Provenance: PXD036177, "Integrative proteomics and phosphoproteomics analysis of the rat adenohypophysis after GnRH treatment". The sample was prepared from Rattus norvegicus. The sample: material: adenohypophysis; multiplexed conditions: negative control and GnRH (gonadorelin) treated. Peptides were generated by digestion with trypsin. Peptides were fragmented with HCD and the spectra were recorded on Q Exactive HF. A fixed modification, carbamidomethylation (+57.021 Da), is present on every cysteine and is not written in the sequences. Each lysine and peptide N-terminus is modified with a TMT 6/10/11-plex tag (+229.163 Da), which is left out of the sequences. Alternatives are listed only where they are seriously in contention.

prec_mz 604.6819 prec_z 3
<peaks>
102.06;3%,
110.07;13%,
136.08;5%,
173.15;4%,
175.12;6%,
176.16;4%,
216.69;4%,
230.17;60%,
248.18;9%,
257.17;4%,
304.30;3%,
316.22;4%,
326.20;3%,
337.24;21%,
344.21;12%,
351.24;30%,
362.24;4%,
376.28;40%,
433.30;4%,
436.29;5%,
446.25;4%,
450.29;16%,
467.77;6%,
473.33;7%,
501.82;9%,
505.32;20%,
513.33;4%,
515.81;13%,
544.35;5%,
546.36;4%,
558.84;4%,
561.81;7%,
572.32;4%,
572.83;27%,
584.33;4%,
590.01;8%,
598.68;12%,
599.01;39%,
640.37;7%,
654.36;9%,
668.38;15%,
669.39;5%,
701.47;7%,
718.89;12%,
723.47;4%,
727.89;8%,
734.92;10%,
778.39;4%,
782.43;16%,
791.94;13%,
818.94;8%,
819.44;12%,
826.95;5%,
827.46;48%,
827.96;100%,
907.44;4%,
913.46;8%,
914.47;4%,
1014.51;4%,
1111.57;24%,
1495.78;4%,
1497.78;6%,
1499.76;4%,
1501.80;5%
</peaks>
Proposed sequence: NKPTMNYEK
Est. probability: 0.99
Elemental formula: C72[13C]12H137N16[15N]3O22S; Calculated monoisotopic mass: 1811.0220 Da; Mass error: +1.0 ppm; Cleavages seen: 8 of 8; Protein: GA binding protein transcription factor subunit alpha (Gabpa, D4ACQ9); Residues: 367-375; Precursor neutral mass: 1811.024 Da
Identified fragments:
imm E	102.06
imm Y	136.08
whole tag	230.17
a1	316.22
b1	344.21
b2^2	351.24
y1	376.28
b4^2	450.29
y2	505.32
b5^2	515.81
b6^2	572.83
parent-H2O^3	598.68
parent-NH3^3	599.01
b7^2	654.36
y3	668.38
b2	701.47
b8^2	718.89
y8^2	734.92
y4	782.43
y5	913.46
y6	1014.51
y7	1111.57